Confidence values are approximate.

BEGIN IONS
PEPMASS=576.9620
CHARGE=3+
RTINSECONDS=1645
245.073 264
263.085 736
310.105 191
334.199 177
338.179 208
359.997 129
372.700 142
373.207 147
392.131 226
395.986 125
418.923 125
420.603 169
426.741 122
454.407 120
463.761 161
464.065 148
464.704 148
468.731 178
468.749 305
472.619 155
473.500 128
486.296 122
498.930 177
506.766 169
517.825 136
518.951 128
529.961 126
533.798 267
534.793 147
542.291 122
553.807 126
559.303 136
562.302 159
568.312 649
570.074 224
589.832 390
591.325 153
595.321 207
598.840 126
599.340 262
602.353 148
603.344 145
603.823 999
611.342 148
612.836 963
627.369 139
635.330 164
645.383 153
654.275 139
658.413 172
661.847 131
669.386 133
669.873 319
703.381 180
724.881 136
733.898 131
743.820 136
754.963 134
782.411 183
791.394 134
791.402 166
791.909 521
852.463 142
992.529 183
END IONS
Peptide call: SHLTDKGILTSALEDE, probability 0.90
Molecular formula: C73H121N19O29; Theoretical neutral mass: 1727.8578 Da; Mass error: +3.7 ppm; Matched intensity: 39%; Bond coverage: 7 of 15; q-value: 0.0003; From protein: Phosphatidate cytidylyltransferase 2 (Cds2, Q99L43); Observed mass: 1727.864 Da; Order not fixed by the main ion series: S1-L3, T4-I8, L9-T10, S11-A12
Marked peaks: 245.073 = y2-H2O | 263.085 = y2 | 338.179 = b3 | 373.207 = LTSA internal | 392.131 = y3 | 533.798 = b10²⁺ | 568.312 = b11-H2O²⁺ | 603.823 = b12-H2O²⁺ | 612.836 = b12²⁺ | 669.386 = b13²⁺ | 724.881 = b14-H2O²⁺ | 733.898 = b14²⁺ | 782.411 = b15-H2O²⁺ | 791.402 = b15²⁺ | 852.463 = b8

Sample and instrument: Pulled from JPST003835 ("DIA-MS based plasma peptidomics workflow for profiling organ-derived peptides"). Biological source: Mus musculus. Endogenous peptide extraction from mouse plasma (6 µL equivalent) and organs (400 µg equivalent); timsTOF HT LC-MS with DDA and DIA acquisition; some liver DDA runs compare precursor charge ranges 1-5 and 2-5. Experimental condition: material: hippocampus; extract: endogenous peptide extract. The peptides were measured without protease digestion. The mass spectrometer used for acquisition was timsTOF HT.